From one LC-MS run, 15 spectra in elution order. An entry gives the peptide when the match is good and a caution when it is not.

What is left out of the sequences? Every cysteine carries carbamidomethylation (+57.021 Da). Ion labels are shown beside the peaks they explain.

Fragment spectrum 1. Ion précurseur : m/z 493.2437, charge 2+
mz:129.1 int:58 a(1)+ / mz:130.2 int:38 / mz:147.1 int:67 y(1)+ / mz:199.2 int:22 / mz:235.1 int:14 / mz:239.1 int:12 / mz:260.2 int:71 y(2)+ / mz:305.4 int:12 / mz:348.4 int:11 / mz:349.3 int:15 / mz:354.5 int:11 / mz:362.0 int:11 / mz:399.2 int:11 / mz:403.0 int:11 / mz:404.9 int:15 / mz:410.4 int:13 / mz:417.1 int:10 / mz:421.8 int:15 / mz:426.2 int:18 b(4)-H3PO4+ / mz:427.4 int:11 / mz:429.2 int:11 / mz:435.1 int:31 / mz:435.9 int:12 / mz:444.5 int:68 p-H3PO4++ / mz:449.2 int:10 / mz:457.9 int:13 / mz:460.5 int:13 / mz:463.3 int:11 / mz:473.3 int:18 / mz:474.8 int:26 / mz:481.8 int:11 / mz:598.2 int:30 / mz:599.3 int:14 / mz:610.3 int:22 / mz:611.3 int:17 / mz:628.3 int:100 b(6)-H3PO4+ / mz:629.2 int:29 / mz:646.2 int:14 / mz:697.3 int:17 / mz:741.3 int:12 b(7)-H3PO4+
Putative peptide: RISS[Phospho]SDIK
Estimated probability: 30%
Other possibilities: RISSS[Phospho]DIK, probability 30%; RIS[Phospho]SSDIK, probability 25%

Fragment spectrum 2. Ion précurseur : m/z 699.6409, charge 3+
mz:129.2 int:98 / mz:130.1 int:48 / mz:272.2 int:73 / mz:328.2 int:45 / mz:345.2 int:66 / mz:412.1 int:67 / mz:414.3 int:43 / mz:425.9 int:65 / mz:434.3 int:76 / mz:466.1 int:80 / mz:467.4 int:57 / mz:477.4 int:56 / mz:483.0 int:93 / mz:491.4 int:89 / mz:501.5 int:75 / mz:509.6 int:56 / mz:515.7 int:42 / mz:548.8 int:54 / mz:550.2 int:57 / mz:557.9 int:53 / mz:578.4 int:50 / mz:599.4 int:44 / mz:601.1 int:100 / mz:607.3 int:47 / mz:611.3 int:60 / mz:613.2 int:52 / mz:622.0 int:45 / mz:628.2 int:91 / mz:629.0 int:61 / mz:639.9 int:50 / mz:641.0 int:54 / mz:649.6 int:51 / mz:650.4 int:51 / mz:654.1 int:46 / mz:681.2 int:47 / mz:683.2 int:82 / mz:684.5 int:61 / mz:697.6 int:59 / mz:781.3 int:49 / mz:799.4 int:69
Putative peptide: no peptide assigned

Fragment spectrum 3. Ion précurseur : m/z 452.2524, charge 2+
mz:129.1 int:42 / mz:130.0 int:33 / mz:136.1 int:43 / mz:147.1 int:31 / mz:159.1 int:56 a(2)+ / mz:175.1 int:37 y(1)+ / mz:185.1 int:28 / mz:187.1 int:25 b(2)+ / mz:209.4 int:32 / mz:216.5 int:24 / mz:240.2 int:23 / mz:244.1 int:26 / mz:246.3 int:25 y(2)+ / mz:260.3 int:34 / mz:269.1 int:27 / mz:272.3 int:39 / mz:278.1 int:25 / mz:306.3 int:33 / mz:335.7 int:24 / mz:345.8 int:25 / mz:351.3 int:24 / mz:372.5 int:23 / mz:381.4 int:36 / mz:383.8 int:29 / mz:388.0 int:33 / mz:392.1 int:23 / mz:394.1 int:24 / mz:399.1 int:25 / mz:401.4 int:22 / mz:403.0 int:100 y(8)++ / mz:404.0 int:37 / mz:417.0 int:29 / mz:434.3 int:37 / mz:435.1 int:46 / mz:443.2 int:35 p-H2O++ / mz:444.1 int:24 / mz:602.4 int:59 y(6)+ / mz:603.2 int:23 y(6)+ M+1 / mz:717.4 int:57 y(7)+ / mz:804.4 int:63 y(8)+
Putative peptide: VSDGSLVAR
Estimated probability: 75%

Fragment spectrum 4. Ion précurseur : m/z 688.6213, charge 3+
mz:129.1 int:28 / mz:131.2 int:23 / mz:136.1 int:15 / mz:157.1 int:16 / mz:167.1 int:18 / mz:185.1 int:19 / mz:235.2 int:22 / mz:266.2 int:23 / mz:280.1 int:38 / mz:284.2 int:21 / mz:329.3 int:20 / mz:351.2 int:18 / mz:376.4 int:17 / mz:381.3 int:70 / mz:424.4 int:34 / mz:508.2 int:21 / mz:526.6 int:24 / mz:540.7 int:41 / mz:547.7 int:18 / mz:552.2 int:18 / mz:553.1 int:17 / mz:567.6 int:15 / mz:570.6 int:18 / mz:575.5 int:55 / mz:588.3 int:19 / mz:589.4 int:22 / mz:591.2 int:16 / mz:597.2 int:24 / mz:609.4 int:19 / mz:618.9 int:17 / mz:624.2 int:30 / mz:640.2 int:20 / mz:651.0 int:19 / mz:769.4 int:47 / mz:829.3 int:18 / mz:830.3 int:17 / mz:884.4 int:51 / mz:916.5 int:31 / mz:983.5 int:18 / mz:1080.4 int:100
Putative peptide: no reliable match

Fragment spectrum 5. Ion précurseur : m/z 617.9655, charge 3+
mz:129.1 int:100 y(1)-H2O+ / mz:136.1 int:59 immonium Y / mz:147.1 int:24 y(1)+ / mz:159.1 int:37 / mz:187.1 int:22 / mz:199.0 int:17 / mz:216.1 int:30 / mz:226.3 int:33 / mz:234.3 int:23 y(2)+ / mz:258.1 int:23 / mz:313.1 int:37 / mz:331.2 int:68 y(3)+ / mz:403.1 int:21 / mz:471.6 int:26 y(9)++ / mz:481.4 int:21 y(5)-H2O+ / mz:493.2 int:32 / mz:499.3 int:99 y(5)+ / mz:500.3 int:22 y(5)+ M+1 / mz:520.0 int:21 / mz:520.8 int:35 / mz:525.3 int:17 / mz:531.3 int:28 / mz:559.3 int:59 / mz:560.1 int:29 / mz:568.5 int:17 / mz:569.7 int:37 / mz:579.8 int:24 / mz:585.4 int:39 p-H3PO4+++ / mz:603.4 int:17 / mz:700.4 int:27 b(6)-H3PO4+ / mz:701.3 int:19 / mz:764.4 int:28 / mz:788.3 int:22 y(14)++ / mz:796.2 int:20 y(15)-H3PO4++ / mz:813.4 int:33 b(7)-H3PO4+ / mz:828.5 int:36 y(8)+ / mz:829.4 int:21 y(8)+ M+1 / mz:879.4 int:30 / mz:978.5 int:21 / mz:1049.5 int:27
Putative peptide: YNSHES[Phospho]ILSNKPAPSK
Estimated probability: 50%
Other possibilities: YNS[Phospho]HESILSNKPAPSK, probability 40%; YNSHESILS[Phospho]NKPAPSK, probability 5%

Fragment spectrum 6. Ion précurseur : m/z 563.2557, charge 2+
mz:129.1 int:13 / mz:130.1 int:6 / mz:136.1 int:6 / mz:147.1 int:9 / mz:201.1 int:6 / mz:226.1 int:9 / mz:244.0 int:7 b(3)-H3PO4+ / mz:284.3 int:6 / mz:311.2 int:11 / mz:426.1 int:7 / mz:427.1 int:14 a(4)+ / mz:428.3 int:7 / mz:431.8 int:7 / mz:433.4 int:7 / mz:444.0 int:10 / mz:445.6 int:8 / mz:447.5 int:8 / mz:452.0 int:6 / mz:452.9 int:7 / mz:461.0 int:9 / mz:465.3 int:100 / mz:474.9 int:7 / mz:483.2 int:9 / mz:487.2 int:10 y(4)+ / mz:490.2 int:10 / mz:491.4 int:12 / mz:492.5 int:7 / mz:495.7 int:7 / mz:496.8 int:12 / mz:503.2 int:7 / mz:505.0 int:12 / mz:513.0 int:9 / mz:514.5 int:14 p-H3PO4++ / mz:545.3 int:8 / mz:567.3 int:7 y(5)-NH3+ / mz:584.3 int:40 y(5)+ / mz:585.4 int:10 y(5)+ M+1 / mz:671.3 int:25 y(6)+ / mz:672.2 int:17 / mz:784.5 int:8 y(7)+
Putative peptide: S[Phospho]SSLSPPQSR
Estimated probability: 35%
Other possibilities: SSS[Phospho]LSPPQSR, probability 35%; SS[Phospho]SLSPPQSR, probability 20%

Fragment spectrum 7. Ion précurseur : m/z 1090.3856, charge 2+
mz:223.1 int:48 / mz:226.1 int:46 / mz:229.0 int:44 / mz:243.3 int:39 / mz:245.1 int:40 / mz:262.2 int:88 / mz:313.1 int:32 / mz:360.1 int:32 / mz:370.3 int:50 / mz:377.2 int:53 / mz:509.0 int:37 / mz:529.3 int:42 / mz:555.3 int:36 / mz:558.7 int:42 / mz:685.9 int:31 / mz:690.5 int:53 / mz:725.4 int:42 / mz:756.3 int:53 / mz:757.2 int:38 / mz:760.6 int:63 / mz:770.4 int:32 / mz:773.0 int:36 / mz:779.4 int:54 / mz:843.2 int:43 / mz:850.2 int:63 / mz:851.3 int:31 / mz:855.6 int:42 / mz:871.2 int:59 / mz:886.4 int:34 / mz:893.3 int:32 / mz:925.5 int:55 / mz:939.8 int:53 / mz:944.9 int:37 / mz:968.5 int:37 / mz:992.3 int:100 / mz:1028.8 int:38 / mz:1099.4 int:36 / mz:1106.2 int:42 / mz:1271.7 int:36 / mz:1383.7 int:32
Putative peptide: none found

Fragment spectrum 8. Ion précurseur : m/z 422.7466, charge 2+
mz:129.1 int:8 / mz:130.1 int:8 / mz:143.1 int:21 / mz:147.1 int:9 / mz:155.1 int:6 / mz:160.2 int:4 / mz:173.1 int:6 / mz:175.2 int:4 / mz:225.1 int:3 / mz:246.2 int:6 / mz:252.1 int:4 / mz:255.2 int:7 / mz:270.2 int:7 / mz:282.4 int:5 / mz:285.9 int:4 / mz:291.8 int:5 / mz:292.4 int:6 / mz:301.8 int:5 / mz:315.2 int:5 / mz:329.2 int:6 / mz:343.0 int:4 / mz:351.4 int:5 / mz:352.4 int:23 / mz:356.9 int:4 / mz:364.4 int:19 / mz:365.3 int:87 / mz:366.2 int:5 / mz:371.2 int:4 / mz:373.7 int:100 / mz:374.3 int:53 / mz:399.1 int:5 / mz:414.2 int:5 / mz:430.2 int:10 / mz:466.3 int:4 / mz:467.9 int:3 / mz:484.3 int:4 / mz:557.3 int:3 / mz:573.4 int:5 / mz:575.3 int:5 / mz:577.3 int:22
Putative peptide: unidentified

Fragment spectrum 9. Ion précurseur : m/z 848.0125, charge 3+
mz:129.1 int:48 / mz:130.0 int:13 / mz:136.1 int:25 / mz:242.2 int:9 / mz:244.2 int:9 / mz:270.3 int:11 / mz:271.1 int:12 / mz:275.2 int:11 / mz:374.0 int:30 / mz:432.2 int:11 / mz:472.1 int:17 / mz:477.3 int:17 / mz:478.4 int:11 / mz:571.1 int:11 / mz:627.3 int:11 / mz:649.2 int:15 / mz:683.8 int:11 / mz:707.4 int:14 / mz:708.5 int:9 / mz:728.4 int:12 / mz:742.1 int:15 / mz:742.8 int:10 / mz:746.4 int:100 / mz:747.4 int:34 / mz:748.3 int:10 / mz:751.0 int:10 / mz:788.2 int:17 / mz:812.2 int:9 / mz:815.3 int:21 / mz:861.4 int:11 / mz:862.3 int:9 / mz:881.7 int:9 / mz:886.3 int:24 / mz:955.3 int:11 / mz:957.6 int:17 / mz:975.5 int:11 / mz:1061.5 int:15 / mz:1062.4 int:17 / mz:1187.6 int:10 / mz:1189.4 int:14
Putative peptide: unidentified

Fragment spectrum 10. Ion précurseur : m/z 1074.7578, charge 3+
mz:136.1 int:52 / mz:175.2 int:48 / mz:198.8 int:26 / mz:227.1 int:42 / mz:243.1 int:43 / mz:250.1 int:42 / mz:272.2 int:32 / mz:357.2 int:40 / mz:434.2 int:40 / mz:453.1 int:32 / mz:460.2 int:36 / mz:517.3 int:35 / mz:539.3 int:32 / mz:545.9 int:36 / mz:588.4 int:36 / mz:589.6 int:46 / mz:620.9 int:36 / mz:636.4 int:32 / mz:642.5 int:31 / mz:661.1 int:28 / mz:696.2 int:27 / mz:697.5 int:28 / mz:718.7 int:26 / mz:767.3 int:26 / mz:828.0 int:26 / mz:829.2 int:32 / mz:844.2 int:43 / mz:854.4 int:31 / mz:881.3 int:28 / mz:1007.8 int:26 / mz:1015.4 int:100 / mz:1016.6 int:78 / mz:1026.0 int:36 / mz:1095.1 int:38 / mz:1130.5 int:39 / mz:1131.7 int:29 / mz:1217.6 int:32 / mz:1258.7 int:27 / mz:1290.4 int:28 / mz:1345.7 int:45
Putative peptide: not identified

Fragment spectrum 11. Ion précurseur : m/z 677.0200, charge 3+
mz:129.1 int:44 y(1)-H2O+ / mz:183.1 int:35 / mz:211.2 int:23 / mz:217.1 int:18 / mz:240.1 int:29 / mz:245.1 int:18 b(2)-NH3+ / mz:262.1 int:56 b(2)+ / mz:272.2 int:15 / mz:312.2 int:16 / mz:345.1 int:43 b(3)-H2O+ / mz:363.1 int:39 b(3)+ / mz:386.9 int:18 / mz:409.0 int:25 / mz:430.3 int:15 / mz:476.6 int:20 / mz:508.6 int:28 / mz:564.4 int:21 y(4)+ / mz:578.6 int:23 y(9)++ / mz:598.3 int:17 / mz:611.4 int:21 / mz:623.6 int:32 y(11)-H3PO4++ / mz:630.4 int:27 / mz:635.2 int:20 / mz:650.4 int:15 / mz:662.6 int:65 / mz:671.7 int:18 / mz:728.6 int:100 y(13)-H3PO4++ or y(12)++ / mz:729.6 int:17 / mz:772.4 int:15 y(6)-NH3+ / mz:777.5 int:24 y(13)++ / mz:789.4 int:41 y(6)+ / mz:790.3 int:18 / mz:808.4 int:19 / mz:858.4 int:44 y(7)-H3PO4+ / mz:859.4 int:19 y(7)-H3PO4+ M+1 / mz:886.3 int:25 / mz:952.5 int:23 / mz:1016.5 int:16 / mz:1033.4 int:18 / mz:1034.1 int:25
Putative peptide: FNTLPITSAKS[Phospho]PQNFRK
Estimated probability: 95%
Mods: phosphorylation on S11
Chemical formula: C88H142N25O28P
Bond coverage: 6 of 16
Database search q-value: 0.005

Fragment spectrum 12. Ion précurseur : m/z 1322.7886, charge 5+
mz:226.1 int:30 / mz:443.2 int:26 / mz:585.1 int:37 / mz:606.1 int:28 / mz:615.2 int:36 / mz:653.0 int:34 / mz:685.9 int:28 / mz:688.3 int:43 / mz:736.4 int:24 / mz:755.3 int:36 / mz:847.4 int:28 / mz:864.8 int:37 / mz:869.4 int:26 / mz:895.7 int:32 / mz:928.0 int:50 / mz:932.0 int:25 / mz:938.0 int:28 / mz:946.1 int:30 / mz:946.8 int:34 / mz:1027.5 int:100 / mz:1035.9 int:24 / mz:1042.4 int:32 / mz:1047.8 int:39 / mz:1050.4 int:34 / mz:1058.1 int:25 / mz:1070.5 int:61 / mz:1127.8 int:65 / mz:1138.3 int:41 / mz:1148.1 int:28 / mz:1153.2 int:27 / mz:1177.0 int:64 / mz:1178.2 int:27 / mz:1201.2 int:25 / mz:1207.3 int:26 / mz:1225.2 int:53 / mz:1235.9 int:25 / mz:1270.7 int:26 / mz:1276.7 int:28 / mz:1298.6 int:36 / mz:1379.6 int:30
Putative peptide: unassigned

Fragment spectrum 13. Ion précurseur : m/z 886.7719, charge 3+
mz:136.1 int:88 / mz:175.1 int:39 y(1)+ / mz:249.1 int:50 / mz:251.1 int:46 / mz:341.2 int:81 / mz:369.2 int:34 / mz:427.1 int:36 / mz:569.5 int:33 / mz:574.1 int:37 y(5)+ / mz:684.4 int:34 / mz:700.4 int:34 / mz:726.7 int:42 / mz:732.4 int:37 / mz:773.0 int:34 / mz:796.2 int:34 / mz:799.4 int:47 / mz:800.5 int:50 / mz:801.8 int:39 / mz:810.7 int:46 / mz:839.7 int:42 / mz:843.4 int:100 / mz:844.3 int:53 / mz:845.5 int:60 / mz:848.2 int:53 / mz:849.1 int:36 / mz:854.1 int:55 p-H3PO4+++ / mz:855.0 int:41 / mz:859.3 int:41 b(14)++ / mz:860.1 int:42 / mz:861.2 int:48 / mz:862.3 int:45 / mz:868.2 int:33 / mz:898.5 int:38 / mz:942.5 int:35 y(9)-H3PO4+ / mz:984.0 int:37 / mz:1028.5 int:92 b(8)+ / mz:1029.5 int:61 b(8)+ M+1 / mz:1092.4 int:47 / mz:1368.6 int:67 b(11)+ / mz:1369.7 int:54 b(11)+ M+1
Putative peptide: LREWQNSNPQDLHVVTS[Phospho]QISAR
Estimated probability: 65%
Other possibilities: LREWQNSNPQDLHVVT[Phospho]SQISAR, probability 15%; LREWQNSNPQDLHVVTSQIS[Phospho]AR, probability 5%

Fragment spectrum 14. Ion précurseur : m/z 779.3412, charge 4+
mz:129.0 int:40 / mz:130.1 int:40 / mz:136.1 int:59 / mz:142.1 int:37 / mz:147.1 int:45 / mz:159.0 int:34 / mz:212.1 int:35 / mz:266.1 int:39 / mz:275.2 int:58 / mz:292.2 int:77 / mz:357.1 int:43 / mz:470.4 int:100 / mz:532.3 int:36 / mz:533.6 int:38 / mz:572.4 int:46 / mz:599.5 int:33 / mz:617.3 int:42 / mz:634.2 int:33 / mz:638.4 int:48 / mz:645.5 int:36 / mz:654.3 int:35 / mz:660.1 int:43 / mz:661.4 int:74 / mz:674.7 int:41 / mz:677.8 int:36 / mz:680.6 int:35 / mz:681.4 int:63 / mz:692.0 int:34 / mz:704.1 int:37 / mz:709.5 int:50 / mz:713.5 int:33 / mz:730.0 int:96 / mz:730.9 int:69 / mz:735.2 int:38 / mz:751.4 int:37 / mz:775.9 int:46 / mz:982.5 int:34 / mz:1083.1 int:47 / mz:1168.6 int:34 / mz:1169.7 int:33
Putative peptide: not identified

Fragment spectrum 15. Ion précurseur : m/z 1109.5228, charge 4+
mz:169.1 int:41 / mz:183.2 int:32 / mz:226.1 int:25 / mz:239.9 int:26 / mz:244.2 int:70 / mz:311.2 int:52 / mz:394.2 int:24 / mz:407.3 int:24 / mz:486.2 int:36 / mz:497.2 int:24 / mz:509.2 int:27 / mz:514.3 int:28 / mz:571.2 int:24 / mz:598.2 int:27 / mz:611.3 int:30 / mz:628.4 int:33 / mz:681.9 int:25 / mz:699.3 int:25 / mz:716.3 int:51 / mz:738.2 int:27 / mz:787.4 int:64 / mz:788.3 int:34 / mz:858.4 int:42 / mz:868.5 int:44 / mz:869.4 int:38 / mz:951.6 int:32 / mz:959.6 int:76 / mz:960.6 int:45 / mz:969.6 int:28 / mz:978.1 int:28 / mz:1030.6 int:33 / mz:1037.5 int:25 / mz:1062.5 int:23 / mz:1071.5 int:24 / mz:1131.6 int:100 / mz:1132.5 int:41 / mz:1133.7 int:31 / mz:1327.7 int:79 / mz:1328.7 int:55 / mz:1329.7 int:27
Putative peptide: unassigned

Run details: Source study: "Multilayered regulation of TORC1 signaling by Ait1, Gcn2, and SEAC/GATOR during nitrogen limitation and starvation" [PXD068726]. The analysed material came from Saccharomyces cerevisiae. The sample was digested using trypsin. Instrument for these spectra: Orbitrap Fusion Lumos. Fragment tolerance: 0.5 m/z.